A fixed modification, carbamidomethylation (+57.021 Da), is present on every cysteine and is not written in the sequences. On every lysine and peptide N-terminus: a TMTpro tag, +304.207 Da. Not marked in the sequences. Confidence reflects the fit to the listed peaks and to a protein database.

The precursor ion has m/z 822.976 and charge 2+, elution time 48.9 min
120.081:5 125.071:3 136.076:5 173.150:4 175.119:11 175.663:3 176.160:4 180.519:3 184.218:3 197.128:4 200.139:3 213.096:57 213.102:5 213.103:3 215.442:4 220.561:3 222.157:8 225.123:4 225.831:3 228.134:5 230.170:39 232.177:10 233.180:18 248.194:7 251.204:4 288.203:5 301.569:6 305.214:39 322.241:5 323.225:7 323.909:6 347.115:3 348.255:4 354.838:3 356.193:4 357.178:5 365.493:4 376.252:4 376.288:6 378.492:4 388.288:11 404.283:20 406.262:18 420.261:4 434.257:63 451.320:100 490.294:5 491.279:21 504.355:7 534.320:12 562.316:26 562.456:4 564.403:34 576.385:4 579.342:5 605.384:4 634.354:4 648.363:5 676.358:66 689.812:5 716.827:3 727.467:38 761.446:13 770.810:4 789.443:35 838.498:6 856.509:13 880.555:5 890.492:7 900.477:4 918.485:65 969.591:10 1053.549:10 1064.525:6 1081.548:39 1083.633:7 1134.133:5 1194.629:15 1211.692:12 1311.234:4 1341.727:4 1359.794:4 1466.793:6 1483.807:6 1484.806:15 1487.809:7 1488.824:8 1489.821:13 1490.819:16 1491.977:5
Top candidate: EGANLEYLK [0.99]
Matched intensity: 61% | Species: Rattus norvegicus | Precursor neutral mass: 1643.937 Da
Ion assignments: 136.076 Imm-Y, 200.139 internal-NL-CO, 228.134 internal-NL, 305.214 tag ion, 356.193 internal-GANL, 357.178 internal-NLE, 406.262 a1, 434.257 b1, 451.320 y1, 491.279 b2, 534.320 a3, 562.316 b3, 564.403 y2, 648.363 a4, 676.358 b4, 727.467 y3, 761.446 a5, 789.443 b5, 838.498 y4-H2O, 856.509 y4, 890.492 a6, 900.477 b6-H2O, 918.485 b6, 969.591 y5, 1053.549 a7, 1064.525 b7-NH3, 1081.548 b7, 1083.633 y6, 1194.629 b8, 1211.692 y8

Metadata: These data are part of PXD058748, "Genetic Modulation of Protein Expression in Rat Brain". The origin of the sample is Rattus norvegicus. Sample details: material: whole brain. Proteins were subjected to digestion with trypsin. Acquired on Orbitrap Fusion with HCD.